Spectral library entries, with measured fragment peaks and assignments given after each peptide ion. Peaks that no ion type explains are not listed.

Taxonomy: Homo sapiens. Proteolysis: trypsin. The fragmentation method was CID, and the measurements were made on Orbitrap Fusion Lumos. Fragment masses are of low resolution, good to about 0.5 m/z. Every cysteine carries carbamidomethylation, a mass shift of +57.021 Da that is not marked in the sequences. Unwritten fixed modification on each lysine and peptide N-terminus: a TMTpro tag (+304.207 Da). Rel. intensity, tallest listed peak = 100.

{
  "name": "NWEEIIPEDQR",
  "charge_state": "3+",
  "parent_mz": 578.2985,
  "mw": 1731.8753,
  "ions": {"303.17": [2, "y(2)"], "322.72": [12, "y(5)^2+"], "379.30": [3, "y(6)^2+"], "488.82": [33, "b(5)^2+"], "545.33": [100, "b(6)^2+"], "644.32": [71, "y(5)"], "645.32": [18, "y(5) iso1"], "757.43": [7, "y(6)"], "758.45": [2, "y(6) iso1"], "863.42": [7, "b(4)"], "864.39": [2, "b(4) iso1"], "976.51": [9, "b(5)"], "977.49": [3, "b(5) iso1"], "1089.61": [8, "b(6)"], "1090.63": [3, "b(6) iso1"]}
}
Match probability: 99%